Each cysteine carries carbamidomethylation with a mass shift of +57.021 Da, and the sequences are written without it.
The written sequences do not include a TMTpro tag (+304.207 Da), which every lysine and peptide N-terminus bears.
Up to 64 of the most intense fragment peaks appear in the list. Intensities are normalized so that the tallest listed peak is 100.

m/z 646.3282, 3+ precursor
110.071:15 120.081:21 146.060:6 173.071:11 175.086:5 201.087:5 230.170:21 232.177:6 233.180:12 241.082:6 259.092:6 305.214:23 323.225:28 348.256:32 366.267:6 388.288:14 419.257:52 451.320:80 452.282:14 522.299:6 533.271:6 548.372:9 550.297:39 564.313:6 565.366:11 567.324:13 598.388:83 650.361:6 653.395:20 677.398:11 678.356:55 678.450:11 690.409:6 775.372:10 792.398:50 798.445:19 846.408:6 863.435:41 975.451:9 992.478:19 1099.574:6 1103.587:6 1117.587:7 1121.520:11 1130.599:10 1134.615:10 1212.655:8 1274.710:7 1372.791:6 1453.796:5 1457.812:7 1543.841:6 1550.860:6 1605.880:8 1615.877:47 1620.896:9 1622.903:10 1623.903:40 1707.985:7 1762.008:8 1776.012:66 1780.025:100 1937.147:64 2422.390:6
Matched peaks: 120.08 imm. F, 305.21 whole tag, 419.26 b1+, 451.32 y1+, 522.30 a2+, 533.27 b2-NH3+, 550.30 b2+, 598.39 y2+, 650.36 a3+, 678.36 b3+, 775.37 b4-NH3+, 792.40 b4+, 798.45 y3-H2O+, 846.41 b5-NH3+, 863.44 b5+, 975.45 b6-NH3+, 992.48 b6+, 1121.52 b7+
Assignment: NMQNAEEW[Dioxidation]FK (90%)
PTMs: dioxidation on W8
Error: -0.9 ppm
Backbone bonds with an ion: 9 of 9
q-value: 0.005
Protein: Neurofilament light polypeptide (Nefl, P19527)
Protein positions: 273-282
Species: Rattus norvegicus
Precursor neutral mass: 1935.963 Da
Order not fixed by the main ion series: none

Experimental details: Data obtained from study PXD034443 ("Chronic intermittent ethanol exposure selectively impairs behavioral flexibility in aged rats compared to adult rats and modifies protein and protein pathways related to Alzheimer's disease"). Organism of origin: Rattus norvegicus. Sample details: material: hippocampus; time: aged (70 weeks old at start); tmt mix: ethanol gavage and water gavage rats; fraction: 23. The protease used was trypsin. Which instrument? Q Exactive HF.